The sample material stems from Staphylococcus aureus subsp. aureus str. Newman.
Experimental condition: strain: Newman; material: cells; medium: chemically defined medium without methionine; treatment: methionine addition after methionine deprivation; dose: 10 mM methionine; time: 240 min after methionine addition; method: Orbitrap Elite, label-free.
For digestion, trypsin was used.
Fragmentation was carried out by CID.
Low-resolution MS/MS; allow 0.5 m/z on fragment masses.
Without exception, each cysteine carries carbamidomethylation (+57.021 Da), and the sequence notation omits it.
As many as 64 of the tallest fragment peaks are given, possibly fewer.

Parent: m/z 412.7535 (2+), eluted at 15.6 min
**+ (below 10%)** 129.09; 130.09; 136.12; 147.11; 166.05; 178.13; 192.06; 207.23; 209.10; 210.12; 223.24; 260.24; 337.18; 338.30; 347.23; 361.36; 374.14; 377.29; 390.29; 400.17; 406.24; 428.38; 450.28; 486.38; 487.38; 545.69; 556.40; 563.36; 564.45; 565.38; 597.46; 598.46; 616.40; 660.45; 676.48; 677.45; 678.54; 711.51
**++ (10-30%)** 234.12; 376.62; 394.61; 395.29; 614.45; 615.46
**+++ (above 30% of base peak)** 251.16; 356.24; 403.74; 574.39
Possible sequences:
* IHSINIK - confident
Modified residues: none | Chemical formula: C37H65N11O10 | Monoisotopic mass: 823.4916 Da | Precursor mass error: +1.0 ppm | Explained intensity: 67% | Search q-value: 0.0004 | Protein: Uncharacterized protein (NWMN_0632, A0A0H3K7D8) | Species: Staphylococcus aureus | Observed mass: 823.492 Da
Marked peaks:
* 129.09 = y1-18
* 147.11 = y1
* 223.24 = a2
* 251.16 = b2
* 260.24 = y2
* 338.30 = b3
* 347.23 = y6-18^2
* 356.24 = y3-18 or y6^2
* 374.14 = y3
* 403.74 = precursor-18^2
* 487.38 = y4
* 574.39 = y5
* 678.54 = b6
* 711.51 = y6